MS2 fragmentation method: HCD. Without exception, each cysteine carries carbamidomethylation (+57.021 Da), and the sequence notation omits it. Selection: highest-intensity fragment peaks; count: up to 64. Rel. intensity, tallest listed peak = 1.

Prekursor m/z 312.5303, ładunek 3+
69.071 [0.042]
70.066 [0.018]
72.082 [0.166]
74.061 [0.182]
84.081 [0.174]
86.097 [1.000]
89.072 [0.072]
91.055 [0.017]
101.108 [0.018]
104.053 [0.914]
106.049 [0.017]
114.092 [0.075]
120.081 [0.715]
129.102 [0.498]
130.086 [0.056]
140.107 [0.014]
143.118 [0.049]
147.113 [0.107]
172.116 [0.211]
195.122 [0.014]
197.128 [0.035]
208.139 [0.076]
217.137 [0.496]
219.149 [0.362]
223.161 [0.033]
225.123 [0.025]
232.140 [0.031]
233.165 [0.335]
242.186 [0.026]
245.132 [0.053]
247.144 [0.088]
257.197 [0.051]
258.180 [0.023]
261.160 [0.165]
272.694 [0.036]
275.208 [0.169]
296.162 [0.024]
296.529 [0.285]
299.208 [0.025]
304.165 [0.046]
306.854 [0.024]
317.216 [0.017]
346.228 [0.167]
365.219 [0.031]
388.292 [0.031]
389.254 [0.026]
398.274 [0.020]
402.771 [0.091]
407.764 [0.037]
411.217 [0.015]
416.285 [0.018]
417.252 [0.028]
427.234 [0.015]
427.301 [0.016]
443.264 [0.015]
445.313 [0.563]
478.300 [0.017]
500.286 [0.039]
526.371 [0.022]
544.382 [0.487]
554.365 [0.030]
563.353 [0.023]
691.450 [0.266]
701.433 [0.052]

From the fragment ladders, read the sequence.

The precursor sits at m/z 312.5303 with charge 3+, so the neutral mass is 934.569 Da.

y ladder, starting at 19.018 for water plus a proton, read from the C-terminus:
y1 147.113: +128.095 = K
y2 275.208: +128.095 = K
y3 388.292: +113.084 = L/I
y4 445.313: +57.021 = G
y5 544.382: +99.069 = V
y6 691.450: +147.068 = F
MH+ exceeds the last y ion by 244.13, corresponding to a gap that could be F + P, or L/I + M

Result: [244.13 Da]FVGLKK, incomplete where a mass is shown. I and L are not distinguished.

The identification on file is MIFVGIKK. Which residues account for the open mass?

244.13 = MI (calculated 244.125)
Peptide mass: 934.567 Da (calculated).

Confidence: 0.99
Peak labels: y1 (147.11); y1(2+) (74.06); y2 (275.21); y3 (388.29); y4 (445.31); y4(2+) (223.16); y5 (544.38); y5(2+) (272.69); y6 (691.45); y6(2+) (346.23); y7(2+) (402.77); b2 (245.13); y1-H2O (129.10); y1-NH3 (130.09); y2-H2O (257.20); y2-NH3 (258.18); y4-H2O (427.30); a2 (217.14); parent-NH3(3+) (306.85); int. FV-CO (219.15); int. IF-CO (233.17); int. IK (242.19); int. FV (247.14); int. IF (261.16); int. GIK (299.21); int. FVG (304.17); int. VGIK (398.27); int. IFVG (417.25); imm. V (72.08); imm. K-NH3 (84.08); imm. L/I (86.10); imm. K (101.11); imm. M (104.05); imm. F (120.08)